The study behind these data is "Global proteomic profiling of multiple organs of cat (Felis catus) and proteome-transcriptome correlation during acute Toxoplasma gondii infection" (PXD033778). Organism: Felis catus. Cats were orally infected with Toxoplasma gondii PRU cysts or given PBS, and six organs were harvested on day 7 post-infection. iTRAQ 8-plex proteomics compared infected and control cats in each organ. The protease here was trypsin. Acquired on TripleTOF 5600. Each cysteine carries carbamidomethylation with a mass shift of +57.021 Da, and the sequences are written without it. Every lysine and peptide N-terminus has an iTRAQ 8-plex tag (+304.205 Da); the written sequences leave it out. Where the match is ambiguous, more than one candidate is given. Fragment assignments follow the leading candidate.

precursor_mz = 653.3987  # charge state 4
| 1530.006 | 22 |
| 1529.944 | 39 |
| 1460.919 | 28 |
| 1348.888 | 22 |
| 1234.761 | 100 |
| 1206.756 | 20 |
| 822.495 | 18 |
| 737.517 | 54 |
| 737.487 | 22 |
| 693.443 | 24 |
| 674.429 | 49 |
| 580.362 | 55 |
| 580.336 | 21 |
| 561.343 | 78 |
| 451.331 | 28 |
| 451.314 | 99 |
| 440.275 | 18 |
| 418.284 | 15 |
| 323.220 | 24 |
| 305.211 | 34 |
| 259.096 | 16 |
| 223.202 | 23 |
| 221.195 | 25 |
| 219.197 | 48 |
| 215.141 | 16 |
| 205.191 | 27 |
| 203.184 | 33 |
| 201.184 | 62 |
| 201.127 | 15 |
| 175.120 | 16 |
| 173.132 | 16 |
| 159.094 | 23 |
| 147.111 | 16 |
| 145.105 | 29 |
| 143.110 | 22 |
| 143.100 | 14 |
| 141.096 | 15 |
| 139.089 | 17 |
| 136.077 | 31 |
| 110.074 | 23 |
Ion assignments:
ion	m/z
cleaved tag	305.211
y1+	451.314
b5++	561.343
y2+	580.362
b7++	674.429
y3+	693.443
b1+	737.517
y4+	822.495
b6+	1234.761
b8+	1460.919
b9-H2O+	1529.944
Ranked matches: {"KPTGELLLSLQELEK": 0.99}
Chemical formula: C97[13C]21H204N27[15N]3O34; Theoretical neutral mass: 2609.5772 Da; Precursor mass error: -4.4 ppm; Source protein: Vacuolar protein sorting 13 homolog A (VPS13A, A0ABI7YWS2); Protein positions: 377-391; Order taken from the database: P2-E5, S9-Q11